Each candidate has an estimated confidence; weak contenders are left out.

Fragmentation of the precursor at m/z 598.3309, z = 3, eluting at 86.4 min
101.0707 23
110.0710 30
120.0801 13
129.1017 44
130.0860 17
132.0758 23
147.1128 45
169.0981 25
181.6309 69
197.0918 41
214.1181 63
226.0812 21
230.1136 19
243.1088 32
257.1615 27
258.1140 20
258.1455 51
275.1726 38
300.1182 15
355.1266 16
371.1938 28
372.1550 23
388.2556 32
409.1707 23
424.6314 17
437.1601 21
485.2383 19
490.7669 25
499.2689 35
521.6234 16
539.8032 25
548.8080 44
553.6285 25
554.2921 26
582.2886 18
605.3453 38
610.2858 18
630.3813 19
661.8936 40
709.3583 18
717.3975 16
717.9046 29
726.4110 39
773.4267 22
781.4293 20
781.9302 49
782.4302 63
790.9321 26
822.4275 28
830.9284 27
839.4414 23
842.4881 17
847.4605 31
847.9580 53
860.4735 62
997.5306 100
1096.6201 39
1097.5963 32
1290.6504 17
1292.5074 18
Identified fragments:
997.5306  y8+
782.4302  y13-NH3++ isotope
214.1181  b2+
860.4735  y7+
847.9580  y14++ isotope
258.1455  y2-NH3+
781.9302  y13-NH3++
147.1128  y1+
129.1017  y1-H2O+
548.8080  y9++
197.0918  b2-NH3+
661.8936  y11++
726.4110  y12++
275.1726  y2+
605.3453  y10++
499.2689  y8++
243.1088  int. NQ
388.2556  y3+
847.4605  y14++
110.0710  imm(H)
717.9046  y12-NH3++
371.1938  int. QEL
257.1615  y2-H2O+
539.8032  y9-H2O++
101.0707  imm(Q)
781.4293  y13-H2O++
630.3813  y5+
485.2383  int. NQEL
130.0860  y1-NH3+
717.3975  y12-H2O++
Ranked matches:
- VNQELLVHTEELLQK: 99%
Calculated mass: 1791.9731 Da
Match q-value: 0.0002
Species: Arabidopsis thaliana
Precursor neutral mass: 1791.971 Da

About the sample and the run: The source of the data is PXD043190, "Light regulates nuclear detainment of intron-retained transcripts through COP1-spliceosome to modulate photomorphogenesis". This one is from Arabidopsis thaliana. The sample: genotype: DCS3 overexpression (HA tag); treatment: immunoprecipitation bait DCS3 (HA tag). The peptides result from digestion with trypsin. Fragmentation was carried out by HCD, with Orbitrap Fusion as the instrument.